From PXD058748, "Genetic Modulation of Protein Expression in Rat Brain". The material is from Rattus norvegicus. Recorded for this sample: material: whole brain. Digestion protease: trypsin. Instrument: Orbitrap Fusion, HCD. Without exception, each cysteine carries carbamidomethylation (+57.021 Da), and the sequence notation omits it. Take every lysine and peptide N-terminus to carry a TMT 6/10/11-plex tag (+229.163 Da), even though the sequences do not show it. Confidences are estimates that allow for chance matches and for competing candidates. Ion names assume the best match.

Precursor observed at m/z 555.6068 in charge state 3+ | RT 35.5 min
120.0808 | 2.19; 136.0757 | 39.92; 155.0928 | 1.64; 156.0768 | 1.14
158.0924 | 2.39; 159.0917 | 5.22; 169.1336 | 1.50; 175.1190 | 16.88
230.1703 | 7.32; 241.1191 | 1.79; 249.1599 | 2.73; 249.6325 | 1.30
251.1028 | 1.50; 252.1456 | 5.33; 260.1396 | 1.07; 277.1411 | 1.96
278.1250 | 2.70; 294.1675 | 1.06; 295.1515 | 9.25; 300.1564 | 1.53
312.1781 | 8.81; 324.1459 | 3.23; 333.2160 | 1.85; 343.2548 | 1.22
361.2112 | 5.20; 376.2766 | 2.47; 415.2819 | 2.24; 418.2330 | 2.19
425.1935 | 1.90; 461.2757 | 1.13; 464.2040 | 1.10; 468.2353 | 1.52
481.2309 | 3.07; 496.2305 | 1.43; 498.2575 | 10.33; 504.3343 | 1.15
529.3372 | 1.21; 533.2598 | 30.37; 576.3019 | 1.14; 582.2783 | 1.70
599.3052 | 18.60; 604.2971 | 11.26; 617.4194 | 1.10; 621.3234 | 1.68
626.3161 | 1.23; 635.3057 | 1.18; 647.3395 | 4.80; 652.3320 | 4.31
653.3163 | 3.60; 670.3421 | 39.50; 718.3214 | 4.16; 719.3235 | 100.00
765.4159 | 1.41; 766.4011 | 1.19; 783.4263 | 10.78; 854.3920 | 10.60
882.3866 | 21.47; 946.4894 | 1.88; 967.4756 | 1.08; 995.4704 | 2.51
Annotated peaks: 136.0757 -> Y immonium, 158.0924 -> y1-NH3, 159.0917 -> W immonium, 175.1190 -> y1, 230.1703 -> whole tag, 241.1191 -> y3-NH3^2, 249.6325 -> y3^2, 294.1675 -> y2-H2O, 295.1515 -> y2-NH3, 300.1564 -> y4^2, 312.1781 -> y2, 324.1459 -> internal WH, 333.2160 -> a1, 361.2112 -> b1, 418.2330 -> b2, 425.1935 -> internal TWH, 481.2309 -> y3-NH3, 496.2305 -> internal ATWH, 498.2575 -> y3, 533.2598 -> b3, 576.3019 -> a4, 582.2783 -> y4-NH3, 599.3052 -> y4, 604.2971 -> b4, 652.3320 -> y5-H2O, 653.3163 -> y5-NH3, 670.3421 -> y5, 719.3235 -> b5, 765.4159 -> y6-H2O, 766.4011 -> y6-NH3, 783.4263 -> y6, 854.3920 -> a6, 882.3866 -> b6, 946.4894 -> y7, 967.4756 -> a7, 995.4704 -> b7
Suggested sequence: MGDADYLATWHR
Confidence: near certain
Explained intensity: 89%
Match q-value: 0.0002
Protein's organism: Rattus norvegicus
Observed mass: 1663.799 Da